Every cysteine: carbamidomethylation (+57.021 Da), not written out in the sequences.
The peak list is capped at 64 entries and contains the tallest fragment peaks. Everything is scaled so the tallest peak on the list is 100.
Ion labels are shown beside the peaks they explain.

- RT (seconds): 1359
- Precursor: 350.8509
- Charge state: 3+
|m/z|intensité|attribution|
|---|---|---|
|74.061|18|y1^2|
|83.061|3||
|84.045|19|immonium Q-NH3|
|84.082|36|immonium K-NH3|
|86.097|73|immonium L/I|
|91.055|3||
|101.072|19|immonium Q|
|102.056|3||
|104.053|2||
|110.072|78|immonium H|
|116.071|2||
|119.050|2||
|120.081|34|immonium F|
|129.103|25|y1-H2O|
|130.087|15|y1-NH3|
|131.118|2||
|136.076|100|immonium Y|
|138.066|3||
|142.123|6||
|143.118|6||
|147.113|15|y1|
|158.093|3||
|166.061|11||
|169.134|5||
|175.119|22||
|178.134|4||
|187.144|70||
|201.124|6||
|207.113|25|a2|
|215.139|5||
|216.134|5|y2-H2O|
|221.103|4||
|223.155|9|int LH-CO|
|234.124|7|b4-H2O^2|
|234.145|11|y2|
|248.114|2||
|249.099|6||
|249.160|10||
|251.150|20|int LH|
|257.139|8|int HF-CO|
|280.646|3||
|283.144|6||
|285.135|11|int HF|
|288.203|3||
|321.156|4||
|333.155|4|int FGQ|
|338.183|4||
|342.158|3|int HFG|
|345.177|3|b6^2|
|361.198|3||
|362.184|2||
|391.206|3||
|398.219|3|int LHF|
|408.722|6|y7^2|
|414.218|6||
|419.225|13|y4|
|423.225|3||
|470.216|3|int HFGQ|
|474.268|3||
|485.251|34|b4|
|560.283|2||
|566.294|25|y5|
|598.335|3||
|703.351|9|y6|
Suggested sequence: AYLHFGQSK (firm)
Monoisotopic mass: 1049.5294 Da; Share of listed intensity explained: 74%; Measured neutral mass: 1049.531 Da

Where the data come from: Protein digestion was performed with trypsin. The spectra were recorded with HCD fragmentation.